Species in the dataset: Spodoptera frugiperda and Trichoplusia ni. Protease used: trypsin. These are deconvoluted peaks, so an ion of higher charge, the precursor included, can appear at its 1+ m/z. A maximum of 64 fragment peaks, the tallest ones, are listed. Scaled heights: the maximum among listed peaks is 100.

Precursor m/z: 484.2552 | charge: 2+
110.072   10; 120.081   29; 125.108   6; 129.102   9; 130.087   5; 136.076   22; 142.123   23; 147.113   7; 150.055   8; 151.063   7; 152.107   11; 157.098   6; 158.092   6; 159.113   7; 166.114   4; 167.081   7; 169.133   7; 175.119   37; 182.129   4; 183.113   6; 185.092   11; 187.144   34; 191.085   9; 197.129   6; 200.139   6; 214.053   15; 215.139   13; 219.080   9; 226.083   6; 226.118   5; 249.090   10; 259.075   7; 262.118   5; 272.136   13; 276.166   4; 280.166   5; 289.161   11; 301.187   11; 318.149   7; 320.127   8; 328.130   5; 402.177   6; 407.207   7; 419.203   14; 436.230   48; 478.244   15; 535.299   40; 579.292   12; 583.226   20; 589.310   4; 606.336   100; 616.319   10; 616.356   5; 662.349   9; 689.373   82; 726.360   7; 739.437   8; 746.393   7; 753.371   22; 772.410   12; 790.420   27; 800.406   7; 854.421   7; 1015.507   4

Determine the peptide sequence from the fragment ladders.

The uncharged mass of the precursor at m/z 484.2552 (2+) is 966.496 Da.

y series, read from the C-terminus, beginning at water plus a proton (19.018):
y1 175.119: +156.101 = R
y2 289.161: +114.042 = N
y3 436.230: +147.069 = F
y4 535.299: +99.069 = V
y5 606.336: +71.037 = A
y6 753.371: +147.035 = M(+15.99)
y7 854.421: +101.050 = T
How far from the last y ion to MH+? 113.08 = L/I

matched_peptide = LTM(+15.99)AVFNR; calculated_mass = 966.496 Da. The mass differences alone cannot distinguish L from I.

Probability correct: 99%
Annotation: y1+ = 175.119, y2+ = 289.161, y3+ = 436.230, y4+ = 535.299, y5+ = 606.336, y6+ = 753.371, y7+ = 854.421, b2+ = 215.139, y1-NH3+ = 158.092, y2-NH3+ = 272.136, y3-NH3+ = 419.203, y5-NH3+ = 589.310, y6-CH4SO+ = 689.373, y7-CH4SO+ = 790.420, b2-H2O+ = 197.129, a2+ = 187.144, int. M(+15.99)A-CO = 191.085, int. M(+15.99)A = 219.080, int. TM(+15.99) = 249.090, int. FN = 262.118, int. M(+15.99)AV = 318.149, int. TM(+15.99)A = 320.127, imm(F) = 120.081